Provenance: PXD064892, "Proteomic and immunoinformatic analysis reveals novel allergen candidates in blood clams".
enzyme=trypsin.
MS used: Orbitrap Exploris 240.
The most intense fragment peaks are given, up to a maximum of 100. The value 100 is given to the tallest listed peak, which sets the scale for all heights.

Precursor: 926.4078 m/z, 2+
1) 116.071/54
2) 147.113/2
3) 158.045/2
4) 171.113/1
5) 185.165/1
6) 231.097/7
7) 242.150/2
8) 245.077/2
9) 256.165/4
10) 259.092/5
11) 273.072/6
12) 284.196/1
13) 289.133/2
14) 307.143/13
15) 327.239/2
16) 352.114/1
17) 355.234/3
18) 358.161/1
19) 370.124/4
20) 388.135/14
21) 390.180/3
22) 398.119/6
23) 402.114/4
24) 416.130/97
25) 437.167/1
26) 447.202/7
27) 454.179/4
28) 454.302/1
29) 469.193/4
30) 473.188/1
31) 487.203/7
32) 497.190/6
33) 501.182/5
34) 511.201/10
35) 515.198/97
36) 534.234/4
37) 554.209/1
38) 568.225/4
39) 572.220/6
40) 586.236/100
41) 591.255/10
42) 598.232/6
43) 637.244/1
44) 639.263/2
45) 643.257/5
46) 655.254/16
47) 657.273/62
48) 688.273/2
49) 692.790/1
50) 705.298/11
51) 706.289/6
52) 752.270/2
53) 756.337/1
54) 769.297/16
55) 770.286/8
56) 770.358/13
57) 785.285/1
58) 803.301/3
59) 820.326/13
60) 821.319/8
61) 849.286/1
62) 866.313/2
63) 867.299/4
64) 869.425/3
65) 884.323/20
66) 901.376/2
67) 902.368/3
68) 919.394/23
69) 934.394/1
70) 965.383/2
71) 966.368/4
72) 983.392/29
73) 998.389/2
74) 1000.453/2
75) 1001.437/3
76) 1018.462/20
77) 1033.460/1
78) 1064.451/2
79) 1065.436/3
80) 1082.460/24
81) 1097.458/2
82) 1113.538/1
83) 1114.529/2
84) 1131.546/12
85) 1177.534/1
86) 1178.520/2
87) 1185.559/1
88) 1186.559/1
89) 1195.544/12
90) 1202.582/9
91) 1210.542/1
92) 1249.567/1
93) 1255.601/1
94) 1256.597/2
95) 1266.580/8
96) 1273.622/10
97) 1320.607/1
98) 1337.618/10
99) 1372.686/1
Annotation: y1 (147.113) | y2 (307.143) | y3 (454.179) | y4 (511.201) | y5 (598.232) | y6 (655.254) | y7 (769.297) | y8 (884.323) | y9 (983.392) | b1 (158.045) | b3 (402.114) | b4 (501.182) | b5 (572.220) | b6 (643.257) | b7 (756.337) | b8 (869.425) | y2-H2O (289.133) | y3-CH4SO (390.180) | y4-CH4SO (447.202) | y5-CH4SO (534.234) | y6-CH4SO (591.255) | y6-H2O (637.244) | y7-CH4SO (705.298) | y7-NH3 (752.270) | y8-CH4SO (820.326) | y8-H2O (866.313) | y8-NH3 (867.299) | y9-CH4SO (919.394) | y9-H2O (965.383) | y9-NH3 (966.368) | b5-H2O (554.209) | a2 (259.092) | a4 (473.188)
Best hit: [Acetyl]-DEDVAAIIVDNGSGM[Oxidation]C[Carbamidomethyl]K [likely]
Precursor neutral mass: 1850.801 Da